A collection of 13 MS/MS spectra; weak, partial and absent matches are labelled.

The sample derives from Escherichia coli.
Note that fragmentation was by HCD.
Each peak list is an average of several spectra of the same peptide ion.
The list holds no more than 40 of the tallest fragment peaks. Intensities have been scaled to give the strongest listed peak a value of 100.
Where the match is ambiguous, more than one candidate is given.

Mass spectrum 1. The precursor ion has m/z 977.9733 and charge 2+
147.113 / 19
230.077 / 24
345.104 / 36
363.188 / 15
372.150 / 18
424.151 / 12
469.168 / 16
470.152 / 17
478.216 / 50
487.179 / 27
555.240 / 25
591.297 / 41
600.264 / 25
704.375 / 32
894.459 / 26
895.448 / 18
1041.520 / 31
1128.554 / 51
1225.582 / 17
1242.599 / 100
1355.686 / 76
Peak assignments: 1242.599: y_10 | 1355.686: y_11 | 1128.554: y_9 | 478.216: y_4 | 591.297: y_5 | 345.104: internal NDD | 704.375: y_6 | 1041.520: y_8 | 487.179: b_5 | 894.459: y_7 | 600.264: b_6 | 230.077: internal ND | 147.113: y_1 | 372.150: b_4 | 895.448: y_7 isotope | 470.152: b_5-NH3 | 1225.582: y_10-NH3 | 469.168: b_5-H2O | 363.188: y_3
Possible sequences:
1. AANDDLLNSFW[Trp->Kynurenin]LLDSEK: almost certain, 99%
Modified residues: oxidation to kynurenine on W11; Calculated mass: 1953.9320 Da; Matched intensity: 95%; Order taken from the database: A1-D4, S15-E16

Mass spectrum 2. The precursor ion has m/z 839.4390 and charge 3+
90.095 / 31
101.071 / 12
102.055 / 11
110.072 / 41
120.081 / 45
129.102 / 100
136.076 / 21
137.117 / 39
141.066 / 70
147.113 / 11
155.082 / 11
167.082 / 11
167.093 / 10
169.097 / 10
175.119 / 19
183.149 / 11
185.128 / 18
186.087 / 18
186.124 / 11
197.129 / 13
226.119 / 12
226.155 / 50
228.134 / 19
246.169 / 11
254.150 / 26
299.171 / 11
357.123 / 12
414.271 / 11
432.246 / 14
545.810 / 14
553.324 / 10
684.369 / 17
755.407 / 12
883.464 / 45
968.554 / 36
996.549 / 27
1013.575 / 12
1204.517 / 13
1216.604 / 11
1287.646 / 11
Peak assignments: 129.102: y_1-H2O | 883.464: b_9 | 120.081: b_2-NH3²⁺ | 968.554: a_10 | 996.549: b_10 | 684.369: b_6 | 432.246: y_4 | 755.407: b_7 | 147.113: y_1 | 102.055: imm. E
Possible sequences:
1. VRDALEAAGLKADSAEVSM[Carbamidomethyl]IPSTK: about even, 60%
2. VRDALEAAGLK[Carbamidomethyl]ADSAEVSMIPSTK: less likely, 15%
The site of the modification is ambiguous.

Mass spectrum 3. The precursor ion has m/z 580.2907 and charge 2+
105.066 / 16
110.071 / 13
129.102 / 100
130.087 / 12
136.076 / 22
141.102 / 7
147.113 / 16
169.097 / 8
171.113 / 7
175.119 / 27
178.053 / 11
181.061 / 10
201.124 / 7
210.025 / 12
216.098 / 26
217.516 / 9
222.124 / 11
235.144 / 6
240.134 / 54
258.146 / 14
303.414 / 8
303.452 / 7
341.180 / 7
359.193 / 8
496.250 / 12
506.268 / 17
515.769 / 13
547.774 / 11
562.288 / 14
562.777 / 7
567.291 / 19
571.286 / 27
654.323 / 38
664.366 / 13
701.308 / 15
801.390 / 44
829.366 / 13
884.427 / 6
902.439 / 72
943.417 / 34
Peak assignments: 902.439: y_8 | 240.134: b_2-H2O | 801.390: y_7 | 654.323: y_6 | 175.119: y_1 | 571.286: prec-H2O²⁺ | 216.098: internal SAG | 136.076: imm. Y | 567.291: y_5 | 506.268: b_4 | 258.146: b_2 | 515.769: y_9²⁺ | 496.250: y_4 | 359.193: b_3 | 341.180: b_3-H2O | 884.427: b_8
Possible sequences:
1. EKTFSAGYTR: almost certain, 99%
Modified residues: none; Calculated mass: 1158.5669 Da; Matched intensity: 53%; Order taken from the database: G7-Y8

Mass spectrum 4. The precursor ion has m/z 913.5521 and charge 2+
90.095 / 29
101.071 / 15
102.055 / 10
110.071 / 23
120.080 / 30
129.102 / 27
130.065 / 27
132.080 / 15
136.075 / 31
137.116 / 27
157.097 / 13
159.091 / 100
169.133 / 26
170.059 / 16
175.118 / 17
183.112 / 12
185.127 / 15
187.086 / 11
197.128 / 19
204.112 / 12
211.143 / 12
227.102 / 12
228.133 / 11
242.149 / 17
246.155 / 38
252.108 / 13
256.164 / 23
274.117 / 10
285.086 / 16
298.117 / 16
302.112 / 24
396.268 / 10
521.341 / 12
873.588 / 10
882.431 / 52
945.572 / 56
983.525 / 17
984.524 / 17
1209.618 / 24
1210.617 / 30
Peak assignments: 137.116: y_1-H2O | 129.102: a_2 | 256.164: b_3 | 157.097: b_2 | 521.341: b_6-H2O | 396.268: y_4
Possible sequences:
1. GVVVAIDK[Label:13C(6)15N(2)]DVVLVDAGLK[Label:13C(6)15N(2)]: about even, 60%

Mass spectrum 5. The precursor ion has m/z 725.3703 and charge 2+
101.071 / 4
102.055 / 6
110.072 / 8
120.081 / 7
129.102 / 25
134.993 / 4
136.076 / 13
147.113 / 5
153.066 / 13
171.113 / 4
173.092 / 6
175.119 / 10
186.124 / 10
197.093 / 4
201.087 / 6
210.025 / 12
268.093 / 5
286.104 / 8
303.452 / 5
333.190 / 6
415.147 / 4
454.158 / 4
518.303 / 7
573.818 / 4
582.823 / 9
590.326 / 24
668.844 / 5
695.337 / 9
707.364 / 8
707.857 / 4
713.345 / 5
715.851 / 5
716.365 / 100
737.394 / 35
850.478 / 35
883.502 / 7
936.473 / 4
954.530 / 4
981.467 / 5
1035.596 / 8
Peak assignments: 716.365: prec-H2O²⁺ | 850.478: y_8 | 737.394: y_7 | 590.326: y_6 | 153.066: b_2-H2O | 175.119: y_1 | 186.124: internal GK | 582.823: y_11²⁺ | 695.337: b_7-H2O | 286.104: b_3 | 1035.596: y_10 | 120.081: imm. F | 518.303: y_10²⁺ | 333.190: y_3 | 102.055: imm. E | 268.093: b_3-H2O | 713.345: b_7 | 668.844: y_13²⁺ | 573.818: y_11-H2O²⁺ | 415.147: b_4 | 171.113: internal IG | 454.158: b_5-H2O
Possible sequences:
1. [Acetyl]-AGDEGKLFGSIGTR: almost certain, 99%
Modified residues: acetylation on the N-terminus; Calculated mass: 1448.7260 Da; Matched intensity: 71%; Order taken from the database: G2-D3, G5-K6, G9-I11, G12-T13

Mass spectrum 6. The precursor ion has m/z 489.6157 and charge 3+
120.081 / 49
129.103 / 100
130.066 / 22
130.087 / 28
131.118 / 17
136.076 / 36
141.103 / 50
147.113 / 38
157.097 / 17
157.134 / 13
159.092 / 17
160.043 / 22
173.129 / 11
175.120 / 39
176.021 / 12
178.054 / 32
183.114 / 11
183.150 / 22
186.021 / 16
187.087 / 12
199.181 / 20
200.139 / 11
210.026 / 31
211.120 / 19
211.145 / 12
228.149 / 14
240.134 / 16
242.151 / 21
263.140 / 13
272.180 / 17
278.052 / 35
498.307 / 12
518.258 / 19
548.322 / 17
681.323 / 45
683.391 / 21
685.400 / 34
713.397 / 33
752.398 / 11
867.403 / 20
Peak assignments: 175.120: y_1 | 685.400: y_6 | 242.151: b_2
Possible sequences:
1. IQVS[Formyl]PTKPLATQR: less likely, 30%
2. IQVSPTK[Formyl]PLATQR: less likely, 25%
3. IQVSPT[Formyl]KPLATQR: less likely, 10%
4. IQVSPTKPLAT[Formyl]QR: less likely, 10%
The site of the modification is ambiguous.

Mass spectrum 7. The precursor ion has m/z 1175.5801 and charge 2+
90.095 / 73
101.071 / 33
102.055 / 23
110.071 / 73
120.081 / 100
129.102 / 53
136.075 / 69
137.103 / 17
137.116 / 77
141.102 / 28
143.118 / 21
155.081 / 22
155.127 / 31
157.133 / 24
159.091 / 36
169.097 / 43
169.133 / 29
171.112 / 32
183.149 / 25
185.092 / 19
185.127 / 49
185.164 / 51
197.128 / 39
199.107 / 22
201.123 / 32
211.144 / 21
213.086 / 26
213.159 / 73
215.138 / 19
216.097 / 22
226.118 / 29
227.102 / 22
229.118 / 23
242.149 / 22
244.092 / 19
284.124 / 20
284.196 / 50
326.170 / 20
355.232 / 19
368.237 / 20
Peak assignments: 120.081: imm. F | 213.159: b_2 | 129.102: y_1-H2O | 185.164: a_2 | 284.196: b_3 | 101.071: imm. Q | 201.123: y_2-NH3 | 242.149: internal AIG
Possible sequences:
1. LVAIGC[Carbamidomethyl]FC[Carbamidomethyl]IGTNQVD[Carbamidomethyl]LD[Carbamidomethyl]AAAK: about even, 50%

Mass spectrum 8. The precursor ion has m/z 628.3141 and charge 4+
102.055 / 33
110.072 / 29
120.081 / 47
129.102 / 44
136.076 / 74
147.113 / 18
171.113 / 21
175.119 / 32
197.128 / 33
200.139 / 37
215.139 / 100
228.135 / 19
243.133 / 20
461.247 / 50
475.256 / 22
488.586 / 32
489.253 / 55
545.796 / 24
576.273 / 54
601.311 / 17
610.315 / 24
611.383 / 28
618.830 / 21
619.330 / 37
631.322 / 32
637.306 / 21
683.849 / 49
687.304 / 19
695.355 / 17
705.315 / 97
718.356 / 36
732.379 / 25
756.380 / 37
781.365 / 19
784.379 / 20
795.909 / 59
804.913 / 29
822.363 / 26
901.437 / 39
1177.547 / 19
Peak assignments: 215.139: a_2 | 705.315: y_6 | 576.273: y_5 | 461.247: y_4 | 120.081: imm. F | 901.437: y_8 | 197.128: internal PV | 102.055: a_1 | 175.119: y_1 | 110.072: imm. H | 243.133: b_2 | 687.304: y_6-H2O | 1177.547: y_10
Possible sequences:
1. ELPTGR[Deamidated]PAM[Oxidation]LHIFEPVEDGQTR: highly likely, 85%
Modified residues: citrullination on R6 and oxidation on M9; Calculated mass: 2509.2271 Da; Matched intensity: 40%; Order taken from the database: E1-L2, P3-I12, F13-E14, P15-V16, G19-T21

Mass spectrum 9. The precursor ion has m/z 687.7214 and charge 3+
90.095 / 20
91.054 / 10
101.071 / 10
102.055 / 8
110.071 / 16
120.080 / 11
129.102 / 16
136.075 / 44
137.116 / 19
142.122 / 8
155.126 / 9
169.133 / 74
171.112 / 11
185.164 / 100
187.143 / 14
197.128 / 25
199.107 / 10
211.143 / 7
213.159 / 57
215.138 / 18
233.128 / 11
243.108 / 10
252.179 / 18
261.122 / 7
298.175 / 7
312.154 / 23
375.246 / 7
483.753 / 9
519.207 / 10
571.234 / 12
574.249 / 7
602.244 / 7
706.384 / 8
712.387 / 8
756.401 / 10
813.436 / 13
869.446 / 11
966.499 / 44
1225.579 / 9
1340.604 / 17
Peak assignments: 137.116: y_1-H2O | 813.436: y_9 | 101.071: imm. Q | 199.107: y_4-NH3²⁺ | 155.126: y_1 | 712.387: y_8 | 102.055: imm. E
Possible sequences:
1. TWK[Label:13C(6)15N(2)]EKVINQLTGGLAGMAK[Label:13C(6)15N(2)]: about even, 60%

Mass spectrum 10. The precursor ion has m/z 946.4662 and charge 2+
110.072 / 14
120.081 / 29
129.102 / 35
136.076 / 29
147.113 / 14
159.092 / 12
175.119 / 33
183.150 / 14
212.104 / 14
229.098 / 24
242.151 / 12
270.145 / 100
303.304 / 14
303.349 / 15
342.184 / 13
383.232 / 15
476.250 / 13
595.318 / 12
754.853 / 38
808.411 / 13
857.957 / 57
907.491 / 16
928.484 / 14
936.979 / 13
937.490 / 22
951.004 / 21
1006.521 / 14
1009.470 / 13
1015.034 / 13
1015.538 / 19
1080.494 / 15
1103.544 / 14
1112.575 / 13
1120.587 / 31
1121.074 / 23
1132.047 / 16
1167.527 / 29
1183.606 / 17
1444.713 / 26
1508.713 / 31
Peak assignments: 754.853: y_14²⁺ | 129.102: a_1 | 175.119: y_1 | 1508.713: y_14 | 1167.527: y_11 | 1444.713: y_14-CH4SO | 937.490: prec-H2O²⁺ | 1080.494: y_10 | 1103.544: y_11-CH4SO | 342.184: internal IPM | 476.250: y_4 | 1009.470: y_9
Possible sequences:
1. [Carbamyl]-LNIPMLSAAM[Oxidation]DTVTEAR: highly likely, 90%
Modified residues: carbamylation on the N-terminus and oxidation on M10; Calculated mass: 1890.9179 Da; Matched intensity: 32%; Order taken from the database: L1-I3, P4-L6, A9-V13, T14-A16

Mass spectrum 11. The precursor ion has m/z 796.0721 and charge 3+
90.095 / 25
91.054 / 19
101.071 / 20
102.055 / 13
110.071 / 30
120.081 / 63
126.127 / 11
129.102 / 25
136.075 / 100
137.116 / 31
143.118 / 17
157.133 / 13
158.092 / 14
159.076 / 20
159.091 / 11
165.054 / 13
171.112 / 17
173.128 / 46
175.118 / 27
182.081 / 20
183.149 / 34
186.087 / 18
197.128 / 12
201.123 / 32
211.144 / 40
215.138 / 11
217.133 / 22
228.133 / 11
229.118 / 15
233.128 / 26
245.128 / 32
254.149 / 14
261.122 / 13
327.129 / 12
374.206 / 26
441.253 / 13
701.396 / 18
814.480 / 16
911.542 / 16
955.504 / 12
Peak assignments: 136.075: imm. Y | 120.081: y_2-NH3²⁺ | 137.116: y_1-H2O | 814.480: y_7 | 911.542: y_8 | 102.055: imm. E | 441.253: y_4 | 228.133: b_3
Possible sequences:
1. GGLENEDADGVYAALPFLIANTK[Label:13C(6)15N(2)]: about even, 60%

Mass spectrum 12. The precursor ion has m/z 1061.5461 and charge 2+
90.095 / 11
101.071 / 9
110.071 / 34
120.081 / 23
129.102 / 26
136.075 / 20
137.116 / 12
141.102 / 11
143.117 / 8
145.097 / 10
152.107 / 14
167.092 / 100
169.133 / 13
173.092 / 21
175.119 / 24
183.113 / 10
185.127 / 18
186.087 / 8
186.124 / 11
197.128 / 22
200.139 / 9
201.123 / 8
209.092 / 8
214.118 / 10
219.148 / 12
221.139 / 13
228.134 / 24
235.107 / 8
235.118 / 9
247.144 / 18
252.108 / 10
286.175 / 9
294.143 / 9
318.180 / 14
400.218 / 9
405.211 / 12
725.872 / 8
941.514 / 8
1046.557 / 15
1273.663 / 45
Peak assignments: 129.102: y_1-H2O | 173.092: b_2 | 145.097: a_2 | 286.175: b_3 | 400.218: b_4 | 101.071: imm. Q
Possible sequences:
1. TALNVSGS[Propionyl]MTAGTLTSQWLK: about even, 60%

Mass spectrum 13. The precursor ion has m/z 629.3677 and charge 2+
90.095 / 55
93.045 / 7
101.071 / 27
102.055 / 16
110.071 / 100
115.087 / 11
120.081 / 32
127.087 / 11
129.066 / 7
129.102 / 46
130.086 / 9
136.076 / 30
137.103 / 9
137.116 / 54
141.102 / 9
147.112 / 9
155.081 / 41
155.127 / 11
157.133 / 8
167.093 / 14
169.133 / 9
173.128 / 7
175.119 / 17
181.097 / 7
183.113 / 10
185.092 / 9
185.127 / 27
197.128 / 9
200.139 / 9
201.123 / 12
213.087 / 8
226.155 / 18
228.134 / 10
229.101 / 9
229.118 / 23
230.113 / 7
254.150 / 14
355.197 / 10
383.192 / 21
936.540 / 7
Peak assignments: 185.127: y_1 | 102.055: imm. E | 936.540: y_8
Possible sequences:
1. AK[Label:13C(6)15N(2)]NPDIEIIAR[Label:13C(6)15N(4)]: about even, 60%